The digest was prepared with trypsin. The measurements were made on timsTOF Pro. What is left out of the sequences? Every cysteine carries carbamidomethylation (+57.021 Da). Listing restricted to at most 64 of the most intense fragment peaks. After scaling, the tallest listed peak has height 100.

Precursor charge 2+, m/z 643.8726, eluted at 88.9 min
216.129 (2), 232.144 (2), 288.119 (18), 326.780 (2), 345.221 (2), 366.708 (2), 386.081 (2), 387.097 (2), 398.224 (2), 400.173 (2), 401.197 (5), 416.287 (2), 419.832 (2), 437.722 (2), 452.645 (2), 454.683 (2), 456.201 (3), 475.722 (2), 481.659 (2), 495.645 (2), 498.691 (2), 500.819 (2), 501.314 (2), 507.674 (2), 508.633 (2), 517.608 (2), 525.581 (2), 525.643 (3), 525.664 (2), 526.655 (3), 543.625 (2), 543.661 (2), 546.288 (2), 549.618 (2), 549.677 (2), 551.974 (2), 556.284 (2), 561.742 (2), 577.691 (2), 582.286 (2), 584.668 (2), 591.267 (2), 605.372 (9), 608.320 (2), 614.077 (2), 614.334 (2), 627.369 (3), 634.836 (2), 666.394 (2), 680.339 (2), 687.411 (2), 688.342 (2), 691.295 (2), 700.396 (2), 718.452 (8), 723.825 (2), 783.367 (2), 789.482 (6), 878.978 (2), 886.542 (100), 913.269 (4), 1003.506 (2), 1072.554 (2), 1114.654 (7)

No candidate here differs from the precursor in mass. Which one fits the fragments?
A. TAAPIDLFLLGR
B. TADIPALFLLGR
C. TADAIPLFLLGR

TADIPALFLLGR, candidate B.

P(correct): 0.99
Fragment annotation:
m/z 232.144: y2
m/z 288.119: b3
m/z 345.221: y3
m/z 401.197: b4
m/z 605.372: y5
m/z 718.452: y6
m/z 789.482: y7
m/z 886.542: y8
m/z 1114.654: y10